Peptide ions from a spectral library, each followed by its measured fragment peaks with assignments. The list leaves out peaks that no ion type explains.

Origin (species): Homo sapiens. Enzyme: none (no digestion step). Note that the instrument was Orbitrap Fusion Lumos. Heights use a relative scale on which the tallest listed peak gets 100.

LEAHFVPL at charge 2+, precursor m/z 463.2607
110.07 3 imm. H
120.08 5 imm. F
209.10 2 internal AH
215.14 4 a2
229.16 100 y2
243.13 2 b2
285.14 4 internal HF
356.17 8 internal AHF
384.20 3 internal HFV
423.24 7 a4
451.23 16 b4
455.24 9 internal AHFV
485.22 5 internal EAHF
570.31 21 a5
598.30 59 b5
669.37 33 a6
679.36 3 b6-H2O
697.37 71 b6
766.43 2 a7
794.42 2 b7
Chance of being right: 99%

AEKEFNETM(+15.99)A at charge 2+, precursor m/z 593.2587
120.08 12 imm. F
173.09 48 a2
201.09 25 b2
237.09 72 y2
249.09 14 internal TM(+15.99)
338.14 37 y3
440.22 11 b4-H2O
458.23 23 b4
605.30 28 b5
664.30 8 y6-CH4SO
719.34 21 b6
793.34 14 y7-CH4SO
820.39 8 a7
848.38 49 b7
921.43 55 a8
931.42 100 b8-H2O
949.43 56 b8
985.43 47 y8
1050.48 10 y9-CH4SO
1078.45 13 b9-H2O
1096.47 16 b9
Chance of being right: 99%